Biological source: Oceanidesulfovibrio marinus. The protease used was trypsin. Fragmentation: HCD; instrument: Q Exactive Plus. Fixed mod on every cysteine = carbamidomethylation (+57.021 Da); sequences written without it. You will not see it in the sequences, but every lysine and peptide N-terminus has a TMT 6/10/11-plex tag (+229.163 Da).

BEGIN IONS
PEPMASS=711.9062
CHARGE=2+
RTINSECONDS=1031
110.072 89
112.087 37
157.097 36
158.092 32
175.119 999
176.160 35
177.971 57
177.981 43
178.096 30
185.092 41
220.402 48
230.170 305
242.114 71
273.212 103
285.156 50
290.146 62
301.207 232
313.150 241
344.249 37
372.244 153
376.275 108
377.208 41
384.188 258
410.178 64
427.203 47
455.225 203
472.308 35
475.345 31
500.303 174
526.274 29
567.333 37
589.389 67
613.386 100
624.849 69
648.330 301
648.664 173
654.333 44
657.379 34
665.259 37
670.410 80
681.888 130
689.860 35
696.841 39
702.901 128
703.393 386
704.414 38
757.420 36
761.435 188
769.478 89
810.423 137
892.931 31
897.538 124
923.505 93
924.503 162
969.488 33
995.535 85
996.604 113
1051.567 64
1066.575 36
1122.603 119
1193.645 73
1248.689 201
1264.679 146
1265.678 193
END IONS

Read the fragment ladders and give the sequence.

Precursor m/z 711.9062 at 2+ works out to 1421.798 Da neutral mass.

For the y series, read from the C-terminus and start from water plus a proton (19.018):
y1 175.119: +156.101 = R
y2 290.146: +115.027 = D
y3 427.203: +137.057 = H
y4 526.274: +99.071 = V
y5 654.333: +128.059 = Q
y ion 810.423: +156.090 = a gap consistent with R, or G + V
y ion 923.505: +113.082 = L/I
y ion 1051.567: +128.062 = Q
y ion 1122.603: +71.036 = A
Remainder from the last y ion to MH+: 300.20 = A with the terminal +229.16

With a proton (1.007) as the starting point, the b ladder from the N-terminus reads:
b1 301.207: +300.200 = A with the terminal +229.16
b2 372.244: +71.037 = A
b3 500.303: +128.059 = Q
b4 613.386: +113.083 = L/I
b5 670.410: +57.024 = G
b6 769.478: +99.068 = V
b7 897.538: +128.060 = Q
b8 996.604: +99.066 = V
b10 1248.689: +252.085 = a gap consistent with D + H
From the final b ion to the whole peptide (MH+ minus water): 156.11 = R

Peptide: AAQLGVQVHDR | calculated mass: 1421.794 Da. The steps do not tell L from I, so the letters chosen there are not shown by the ladders.

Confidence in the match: 99%
Interpreted peaks: 110.072: imm H, 112.087: imm R-NH3, 157.097: internal GV, 158.092: y1-NH3, 175.119: y1, 230.170: intact tag, 273.212: a1, 285.156: internal GVQ, 290.146: y2, 301.207: b1, 344.249: a2, 372.244: b2, 377.208: y6²⁺, 410.178: y3-NH3, 427.203: y3, 472.308: a3, 500.303: b3, 526.274: y4, 567.333: b9²⁺, 613.386: b4, 624.849: b10²⁺, 654.333: y5, 670.410: b5, 702.901: prec-H2O²⁺, 703.393: prec-NH3²⁺, 769.478: b6, 810.423: y7, 897.538: b7, 923.505: y8, 996.604: b8, 1051.567: y9, 1122.603: y10, 1248.689: b10